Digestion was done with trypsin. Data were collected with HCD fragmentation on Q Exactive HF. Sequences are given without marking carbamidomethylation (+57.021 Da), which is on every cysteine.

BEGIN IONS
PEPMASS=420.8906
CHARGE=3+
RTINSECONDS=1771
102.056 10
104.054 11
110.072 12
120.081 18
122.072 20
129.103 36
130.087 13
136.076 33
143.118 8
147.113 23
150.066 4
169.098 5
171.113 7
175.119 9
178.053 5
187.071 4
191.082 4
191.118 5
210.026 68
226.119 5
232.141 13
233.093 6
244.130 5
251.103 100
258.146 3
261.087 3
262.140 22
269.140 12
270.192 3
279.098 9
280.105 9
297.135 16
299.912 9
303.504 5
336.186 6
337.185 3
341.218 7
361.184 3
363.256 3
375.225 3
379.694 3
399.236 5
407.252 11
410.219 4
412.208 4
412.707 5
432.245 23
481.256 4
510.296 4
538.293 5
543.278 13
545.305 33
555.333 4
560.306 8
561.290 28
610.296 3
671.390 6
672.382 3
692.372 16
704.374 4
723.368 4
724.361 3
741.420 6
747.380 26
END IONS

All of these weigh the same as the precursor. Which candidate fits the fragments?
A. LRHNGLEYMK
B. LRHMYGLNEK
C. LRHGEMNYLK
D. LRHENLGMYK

Choice B, LRHMYGLNEK. b and y ions matched in the spectrum: 3 for A, 7 for B, 4 for C and 3 for D.

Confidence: very strong
Peak labels: 129.103 = y(1)-H2O | 136.076 = immonium Y | 147.113 = y(1) | 130.087 = y(1)-NH3 | 543.278 = y(5)-NH3 | 110.072 = immonium H | 407.252 = b(3) | 104.054 = immonium M | 102.056 = immonium E | 560.306 = y(5) | 538.293 = b(4) | 510.296 = a(4) | 723.368 = y(6) | 258.146 = y(2)-H2O | 379.694 = b(6) 2+ | 270.192 = b(2)